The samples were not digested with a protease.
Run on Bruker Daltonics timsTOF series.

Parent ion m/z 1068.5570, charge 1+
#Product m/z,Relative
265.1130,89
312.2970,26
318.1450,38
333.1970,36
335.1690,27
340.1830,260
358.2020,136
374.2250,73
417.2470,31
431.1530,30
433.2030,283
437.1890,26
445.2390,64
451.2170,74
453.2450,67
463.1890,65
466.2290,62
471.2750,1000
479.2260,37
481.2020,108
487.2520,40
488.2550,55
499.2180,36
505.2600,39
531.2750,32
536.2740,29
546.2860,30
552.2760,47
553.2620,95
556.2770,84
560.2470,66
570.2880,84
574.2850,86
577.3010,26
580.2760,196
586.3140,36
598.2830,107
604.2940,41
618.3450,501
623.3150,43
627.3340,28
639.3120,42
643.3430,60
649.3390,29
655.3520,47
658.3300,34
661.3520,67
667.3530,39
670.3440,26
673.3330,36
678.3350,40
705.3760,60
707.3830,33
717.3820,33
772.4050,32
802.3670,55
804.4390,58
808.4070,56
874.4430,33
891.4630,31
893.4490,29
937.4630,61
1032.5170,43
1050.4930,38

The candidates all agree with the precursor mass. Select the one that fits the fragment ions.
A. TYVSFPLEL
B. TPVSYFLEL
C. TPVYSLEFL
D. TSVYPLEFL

TYVSFPLEL, candidate A. b and y ions matched to peaks: 10 for A, 3 for B, 2 for C and 4 for D.

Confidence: 99%
Annotation:
265.1130  b2+
340.1830  internal-PLE
374.2250  y3+
433.2030  b4-H2O+
445.2390  internal-SFPL
451.2170  b4+
471.2750  y4+
487.2520  internal-FPLE
570.2880  a5+
580.2760  b5-H2O+
598.2830  b5+
618.3450  y5+
705.3760  y6+
804.4390  y7+
808.4070  b7+
937.4630  b8+